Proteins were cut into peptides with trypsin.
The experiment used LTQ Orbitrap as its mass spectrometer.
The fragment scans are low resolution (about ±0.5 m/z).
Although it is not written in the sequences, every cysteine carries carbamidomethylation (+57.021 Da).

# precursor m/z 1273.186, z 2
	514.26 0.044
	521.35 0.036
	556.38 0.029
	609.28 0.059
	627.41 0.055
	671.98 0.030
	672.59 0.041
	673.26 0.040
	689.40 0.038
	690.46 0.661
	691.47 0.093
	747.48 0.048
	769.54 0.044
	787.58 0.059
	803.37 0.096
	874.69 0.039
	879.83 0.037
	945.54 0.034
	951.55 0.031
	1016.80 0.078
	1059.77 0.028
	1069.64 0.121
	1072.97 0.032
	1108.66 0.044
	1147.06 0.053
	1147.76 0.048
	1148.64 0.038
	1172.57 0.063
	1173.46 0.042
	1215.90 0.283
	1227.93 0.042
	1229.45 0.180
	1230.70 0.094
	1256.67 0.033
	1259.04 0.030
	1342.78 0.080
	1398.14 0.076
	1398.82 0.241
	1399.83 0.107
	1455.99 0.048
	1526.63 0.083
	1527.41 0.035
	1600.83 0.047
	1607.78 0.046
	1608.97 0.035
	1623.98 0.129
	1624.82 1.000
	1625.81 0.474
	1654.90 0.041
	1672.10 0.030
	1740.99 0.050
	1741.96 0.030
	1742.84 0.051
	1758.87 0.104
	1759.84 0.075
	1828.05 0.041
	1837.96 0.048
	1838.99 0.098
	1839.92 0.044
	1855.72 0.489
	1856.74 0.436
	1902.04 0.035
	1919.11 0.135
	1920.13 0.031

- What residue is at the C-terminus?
  The residue is lysine (K).

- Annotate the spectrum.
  {"514.26": "b5", "609.28": "b6-18", "627.41": "b6", "673.26": "y7-17", "690.46": "y7", "691.47": "y7 iso1", "769.54": "b7-18", "803.37": "y8", "874.69": "y9", "945.54": "y10", "1016.80": "y19(2+)", "1059.77": "y11", "1072.97": "y20(2+)", "1108.66": "y21(2+)", "1147.76": "b10", "1148.64": "b10 iso1", "1172.57": "y12", "1173.46": "y12 iso1", "1215.90": "y23(2+)", "1398.82": "y14", "1399.83": "y14 iso1", "1600.83": "b14", "1607.78": "y16-17", "1608.97": "y16-17 iso1", "1624.82": "y16", "1625.81": "y16 iso1", "1654.90": "b15-17", "1740.99": "y17-18", "1742.84": "b16", "1758.87": "y17", "1759.84": "y17 iso1", "1828.05": "a17", "1837.96": "b17-18", "1838.99": "b17-17", "1839.92": "b17-17 iso1", "1855.72": "b17", "1856.74": "b17 iso1", "1902.04": "y18-17", "1919.11": "y18", "1920.13": "y18 iso1"}

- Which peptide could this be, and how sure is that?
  {"DTIALLCK[Label:13C(6)]PEPELNAAIPSANPAK[Label:13C(6)]": "99%"}